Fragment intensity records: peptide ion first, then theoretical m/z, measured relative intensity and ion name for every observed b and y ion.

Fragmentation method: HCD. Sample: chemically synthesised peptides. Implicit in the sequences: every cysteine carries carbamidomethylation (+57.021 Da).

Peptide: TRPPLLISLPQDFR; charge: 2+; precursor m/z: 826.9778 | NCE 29
1) 175.119 (60) = y1
2) 258.156 (230) = b2
3) 322.187 (1000) = y2
4) 662.326 (40) = y5
5) 678.430 (20) = b6
6) 698.403 (180) = y12++
7) 791.514 (10) = b7
8) 862.442 (40) = y7
9) 878.546 (10) = b8
10) 975.526 (40) = y8
11) 991.630 (70) = b9
12) 1088.610 (30) = y9
13) 1298.747 (30) = y11
14) 1331.768 (680) = b12
15) 1395.799 (350) = y12
16) 1478.837 (20) = b13

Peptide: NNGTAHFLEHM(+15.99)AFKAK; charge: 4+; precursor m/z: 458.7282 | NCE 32
1) 147.113 (500) = y1
2) 218.150 (520) = y2
3) 229.093 (190) = b2
4) 283.486 (90) = y7+++
5) 346.245 (190) = y3
6) 356.197 (230) = y6++
7) 413.218 (120) = y10+++
8) 424.726 (550) = y7++
9) 428.209 (200) = b8++
10) 458.904 (500) = y11+++
11) 482.583 (1000) = y12+++
12) 489.247 (300) = y8++
13) 493.313 (420) = y4
14) 516.266 (260) = y13+++
15) 535.273 (310) = y14+++
16) 545.789 (410) = y9++
17) 562.600 (160) = b15+++
18) 564.350 (790) = y5
19) 573.287 (120) = y15+++
20) 619.324 (790) = y10++
21) 687.853 (220) = y11++
22) 711.386 (420) = y6
23) 723.372 (160) = y12++
24) 848.445 (70) = y7
25) 977.487 (70) = y8
26) 1090.571 (40) = y9

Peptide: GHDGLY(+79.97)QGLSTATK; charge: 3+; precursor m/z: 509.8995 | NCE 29
1) 147.113 (130) = y1
2) 195.088 (100) = b2
3) 248.160 (180) = y2
4) 310.115 (30) = b3
5) 319.198 (120) = y3
6) 362.129 (150) = b6++
7) 367.136 (90) = b4
8) 420.245 (160) = y4
9) 426.158 (60) = b7++
10) 454.669 (110) = b8++
11) 480.220 (620) = b5
12) 507.277 (1000) = y5
13) 620.361 (260) = y6
14) 677.383 (940) = y7
15) 723.250 (500) = b6
16) 805.441 (40) = y8
17) 851.308 (40) = b7
18) 908.330 (410) = b8

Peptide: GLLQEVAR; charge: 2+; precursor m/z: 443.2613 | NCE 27
1) 171.113 (260) = b2
2) 175.119 (70) = y1
3) 246.156 (100) = y2
4) 284.197 (90) = b3
5) 301.666 (50) = y5++
6) 345.224 (170) = y3
7) 358.208 (220) = y6++
8) 474.267 (700) = y4
9) 602.326 (1000) = y5
10) 715.410 (670) = y6